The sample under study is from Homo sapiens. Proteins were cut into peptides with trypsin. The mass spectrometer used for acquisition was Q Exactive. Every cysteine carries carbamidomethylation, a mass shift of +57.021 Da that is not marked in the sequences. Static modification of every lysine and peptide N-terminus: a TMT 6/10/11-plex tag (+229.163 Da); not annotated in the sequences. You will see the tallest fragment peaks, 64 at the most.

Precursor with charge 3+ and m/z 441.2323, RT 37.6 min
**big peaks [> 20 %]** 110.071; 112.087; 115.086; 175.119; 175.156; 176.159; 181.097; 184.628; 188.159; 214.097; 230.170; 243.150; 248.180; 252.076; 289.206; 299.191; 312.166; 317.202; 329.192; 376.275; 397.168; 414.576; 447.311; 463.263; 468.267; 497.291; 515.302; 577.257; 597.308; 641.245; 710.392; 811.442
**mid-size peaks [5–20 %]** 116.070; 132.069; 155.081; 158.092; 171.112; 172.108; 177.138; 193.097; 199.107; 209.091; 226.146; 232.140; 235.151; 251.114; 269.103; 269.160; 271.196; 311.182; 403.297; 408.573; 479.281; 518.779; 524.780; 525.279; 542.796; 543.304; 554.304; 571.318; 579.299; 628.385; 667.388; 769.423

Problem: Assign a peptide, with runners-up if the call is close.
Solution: S[Phospho]PTLERPGR [0.99]

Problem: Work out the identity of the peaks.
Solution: 175.119 = y1, 232.140 = y2, 329.192 = y3, 243.150 = y4^2+, 463.263 = y8^2+, 397.168 = b1, 158.092 = y1-NH3, 311.182 = y3-H2O, 312.166 = y3-NH3, 468.267 = y4-NH3, 597.308 = y5-NH3, 710.392 = y6-NH3, 811.442 = y7-NH3, 497.291 = b3-H3PO4, 577.257 = b3-H2O, 408.573 = prec-H3PO4^3+, 112.087 = Imm-R-NH3, 230.170 = cleaved tag

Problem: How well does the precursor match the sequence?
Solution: Using the theoretical m/z of 441.2324, one obtains an error of -0.3 ppm.